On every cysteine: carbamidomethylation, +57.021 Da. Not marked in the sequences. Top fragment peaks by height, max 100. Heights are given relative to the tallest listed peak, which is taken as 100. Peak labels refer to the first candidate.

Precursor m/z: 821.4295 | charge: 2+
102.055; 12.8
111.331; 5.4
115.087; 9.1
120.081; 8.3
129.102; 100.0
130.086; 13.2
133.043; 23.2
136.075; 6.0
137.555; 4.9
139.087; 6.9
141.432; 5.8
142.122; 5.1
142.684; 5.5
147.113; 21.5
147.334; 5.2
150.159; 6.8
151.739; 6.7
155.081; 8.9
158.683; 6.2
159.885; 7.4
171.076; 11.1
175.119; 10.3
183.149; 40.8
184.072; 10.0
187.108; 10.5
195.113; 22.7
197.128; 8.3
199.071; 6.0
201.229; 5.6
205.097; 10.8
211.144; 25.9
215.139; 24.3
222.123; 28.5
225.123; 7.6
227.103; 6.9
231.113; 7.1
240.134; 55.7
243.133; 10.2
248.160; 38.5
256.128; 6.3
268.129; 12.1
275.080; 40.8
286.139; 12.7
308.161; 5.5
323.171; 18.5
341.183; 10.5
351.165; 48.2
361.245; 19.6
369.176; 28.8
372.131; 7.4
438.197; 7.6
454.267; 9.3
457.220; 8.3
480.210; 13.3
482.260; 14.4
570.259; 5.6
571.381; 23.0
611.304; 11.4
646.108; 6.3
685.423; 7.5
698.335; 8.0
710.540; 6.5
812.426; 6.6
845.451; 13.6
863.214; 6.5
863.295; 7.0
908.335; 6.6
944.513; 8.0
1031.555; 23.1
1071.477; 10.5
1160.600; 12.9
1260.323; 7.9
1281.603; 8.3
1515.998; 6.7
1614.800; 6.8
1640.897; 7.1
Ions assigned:
m/z 147.113: y1
m/z 248.160: y2
m/z 361.245: y3
m/z 571.381: y5
m/z 685.423: y6
m/z 845.451: y7
m/z 944.513: y8
m/z 1031.555: y9
m/z 1160.600: y10
m/z 240.134: b2
m/z 369.176: b3
m/z 482.260: b4
m/z 611.304: b5
m/z 698.335: b6
m/z 1071.477: b9
m/z 1281.603: b11
m/z 129.102: y1-H2O
m/z 130.086: y1-NH3
m/z 222.123: b2-H2O
m/z 351.165: b3-H2O
m/z 341.183: a3
m/z 454.267: a4
m/z 812.426: precursor-H2O(2+)
m/z 372.131: int CNP
m/z 102.055: Imm-E
m/z 133.043: Imm-C(cam)
Proposed sequence: (pyro)-QKELESVCNPIITK (prob. 0.99)
Elemental formula: C71H120N18O24S; Error: +0.1 ppm; Matched intensity: 53%; Bond coverage: 11 of 13; Measured neutral mass: 1640.844 Da

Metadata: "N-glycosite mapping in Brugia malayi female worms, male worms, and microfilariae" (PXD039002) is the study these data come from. The analysed material came from Brugia malayi. Digestion: trypsin. The instrument used was Q Exactive.